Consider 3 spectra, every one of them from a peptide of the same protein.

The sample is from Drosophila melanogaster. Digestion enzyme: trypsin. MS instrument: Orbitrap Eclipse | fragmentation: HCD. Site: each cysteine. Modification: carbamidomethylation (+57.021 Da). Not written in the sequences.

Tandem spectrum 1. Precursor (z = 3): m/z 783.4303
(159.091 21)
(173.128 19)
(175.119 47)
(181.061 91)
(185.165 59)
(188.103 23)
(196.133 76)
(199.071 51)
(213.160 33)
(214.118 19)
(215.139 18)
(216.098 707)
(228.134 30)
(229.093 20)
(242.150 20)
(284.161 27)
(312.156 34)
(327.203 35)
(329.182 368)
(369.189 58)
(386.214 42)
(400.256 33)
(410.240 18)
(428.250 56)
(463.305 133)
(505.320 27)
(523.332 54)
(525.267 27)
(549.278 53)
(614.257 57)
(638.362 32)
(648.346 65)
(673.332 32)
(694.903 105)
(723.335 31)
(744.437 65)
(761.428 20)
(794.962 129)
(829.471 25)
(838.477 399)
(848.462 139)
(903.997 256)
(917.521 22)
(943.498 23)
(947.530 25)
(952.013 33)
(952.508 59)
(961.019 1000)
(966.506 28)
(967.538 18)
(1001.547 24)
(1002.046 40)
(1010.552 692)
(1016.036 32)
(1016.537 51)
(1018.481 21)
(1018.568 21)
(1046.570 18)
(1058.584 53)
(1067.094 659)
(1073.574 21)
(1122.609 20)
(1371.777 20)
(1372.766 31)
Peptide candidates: {"SQLVNMSTVLTRAVSIVYPNR": "99%"}
Assigned peaks: y1 = 175.12, internal LV-CO = 185.17, a2 = 188.10, b2-NH3 = 199.07, internal LV = 213.16, internal VN = 214.12, internal LT = 215.14, b2 = 216.10, internal QL = 242.15, b3-NH3 = 312.16, internal LVN = 327.20, b3 = 329.18, y3-NH3 = 369.19, y3 = 386.21, a4 = 400.26, b4-H2O = 410.24, b4 = 428.25, b5-NH3 = 525.27, y4 = 549.28, y11^2+ = 638.36, y5 = 648.35, b6 = 673.33, y12^2+ = 694.90, y13^2+ = 744.44, y6 = 761.43, y14^2+ = 794.96, y15-H2O^2+ = 829.47, y15^2+ = 838.48, y7 = 848.46, y16^2+ = 904.00, y8 = 947.53, y17-H2O^2+ = 952.01, y17-NH3^2+ = 952.51, y17^2+ = 961.02, y9-NH3 = 1001.55, y18-NH3^2+ = 1002.05, y18^2+ = 1010.55, y9 = 1018.57, y19-NH3^2+ = 1058.58, y19^2+ = 1067.09, b10 = 1073.57, y20-NH3^2+ = 1122.61, y12-NH3 = 1371.78

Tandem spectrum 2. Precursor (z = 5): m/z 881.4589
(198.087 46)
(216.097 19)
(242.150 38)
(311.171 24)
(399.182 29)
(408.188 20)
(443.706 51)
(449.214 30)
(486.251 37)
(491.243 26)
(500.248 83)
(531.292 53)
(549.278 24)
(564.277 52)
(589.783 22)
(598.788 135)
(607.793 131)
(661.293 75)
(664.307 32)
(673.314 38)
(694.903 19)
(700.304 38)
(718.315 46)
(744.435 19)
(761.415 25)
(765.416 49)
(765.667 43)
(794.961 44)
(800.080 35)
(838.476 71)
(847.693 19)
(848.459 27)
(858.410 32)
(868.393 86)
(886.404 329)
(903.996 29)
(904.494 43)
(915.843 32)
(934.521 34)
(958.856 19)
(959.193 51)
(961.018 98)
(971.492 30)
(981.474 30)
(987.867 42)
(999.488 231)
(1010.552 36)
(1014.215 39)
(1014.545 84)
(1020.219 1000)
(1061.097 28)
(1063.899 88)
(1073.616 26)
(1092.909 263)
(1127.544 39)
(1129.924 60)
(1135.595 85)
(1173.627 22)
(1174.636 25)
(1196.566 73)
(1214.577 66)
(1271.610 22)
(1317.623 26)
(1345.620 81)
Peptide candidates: {"EYRPDGPALQSMPSEQIRSQLVNMSTVLTRAVSIVYPNR": "99%"}
Assigned peaks: internal QS-H2O = 198.09, internal QS = 216.10, internal LQ = 242.15, b7-H2O^2+ = 399.18, b7^2+ = 408.19, b8^2+ = 443.71, b3 = 449.21, b9-H2O^2+ = 491.24, b9^2+ = 500.25, y4 = 549.28, b10^2+ = 564.28, b11-H2O^2+ = 598.79, b11^2+ = 607.79, b5 = 661.29, b12-H2O^2+ = 664.31, b12^2+ = 673.31, y12^2+ = 694.90, b6-H2O = 700.30, b6 = 718.32, y13^2+ = 744.44, y14^2+ = 794.96, y15^2+ = 838.48, y7 = 848.46, a8 = 858.41, b8-H2O = 868.39, b8 = 886.40, y16^2+ = 904.00, y16^2+ 13C = 904.49, y24^3+ = 915.84, y25^3+ = 958.86, y25^3+ 13C = 959.19, y17^2+ = 961.02, a9 = 971.49, b9-H2O = 981.47, y26^3+ = 987.87, b9 = 999.49, y18^2+ = 1010.55, y27^3+ = 1020.22, y28^3+ = 1063.90, y29^3+ = 1092.91, b10 = 1127.54, y30^3+ = 1135.60, y21^2+ = 1174.64, b11-H2O = 1196.57, b11 = 1214.58, a12 = 1317.62, b12 = 1345.62

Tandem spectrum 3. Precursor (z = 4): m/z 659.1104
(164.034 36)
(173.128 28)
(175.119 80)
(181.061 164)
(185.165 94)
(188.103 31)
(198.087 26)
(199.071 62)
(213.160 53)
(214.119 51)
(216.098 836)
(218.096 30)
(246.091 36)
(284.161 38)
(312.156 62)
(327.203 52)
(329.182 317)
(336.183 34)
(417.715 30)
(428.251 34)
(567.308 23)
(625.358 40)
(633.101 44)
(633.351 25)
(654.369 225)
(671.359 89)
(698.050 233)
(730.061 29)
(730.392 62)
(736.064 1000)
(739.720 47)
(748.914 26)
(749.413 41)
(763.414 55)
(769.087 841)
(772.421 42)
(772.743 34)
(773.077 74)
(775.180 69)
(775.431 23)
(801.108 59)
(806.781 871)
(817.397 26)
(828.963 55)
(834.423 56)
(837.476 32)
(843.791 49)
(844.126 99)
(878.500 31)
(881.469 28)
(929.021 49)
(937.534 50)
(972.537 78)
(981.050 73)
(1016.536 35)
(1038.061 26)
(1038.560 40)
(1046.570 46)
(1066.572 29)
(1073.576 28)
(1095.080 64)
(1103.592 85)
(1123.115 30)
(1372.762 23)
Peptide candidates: {"SQLVNMSTVLTRAVSIVYPNRER": "99%"}
Assigned peaks: y1 = 175.12, internal LV-CO = 185.17, a2 = 188.10, b2-H2O = 198.09, b2-NH3 = 199.07, internal LV = 213.16, internal VN = 214.12, b2 = 216.10, internal NM-CO = 218.10, internal NM = 246.09, b3-NH3 = 312.16, internal LVN = 327.20, b3 = 329.18, y5^2+ = 336.18, y6^2+ = 417.72, b4 = 428.25, y9^2+ = 567.31, y16^3+ = 625.36, y17^3+ = 654.37, y5 = 671.36, y18^3+ = 698.05, y19^3+ = 736.06, y20^3+ = 769.09, y13-NH3^2+ = 772.42, y21^3+ = 806.78, y6-NH3 = 817.40, y14-NH3^2+ = 828.96, y6 = 834.42, y14^2+ = 837.48, y15-NH3^2+ = 878.50, y16-NH3^2+ = 929.02, y16^2+ = 937.53, y17-NH3^2+ = 972.54, y17^2+ = 981.05, y18-NH3^2+ = 1038.06, y18-NH3^2+ 13C = 1038.56, y8 = 1046.57, b10 = 1073.58, y19-NH3^2+ = 1095.08, y19^2+ = 1103.59

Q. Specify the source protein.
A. Eukaryotic translation initiation factor 3 subunit A (eIF3a, Q9VN25).

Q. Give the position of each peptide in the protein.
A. EYRPDGPALQSMPSEQIRSQLVNMSTVLTRAVSIVYPNR (506-544), SQLVNMSTVLTRAVSIVYPNR (524-544), SQLVNMSTVLTRAVSIVYPNRER (524-546).

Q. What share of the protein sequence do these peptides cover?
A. 41 of 1140 residues, which is 4%.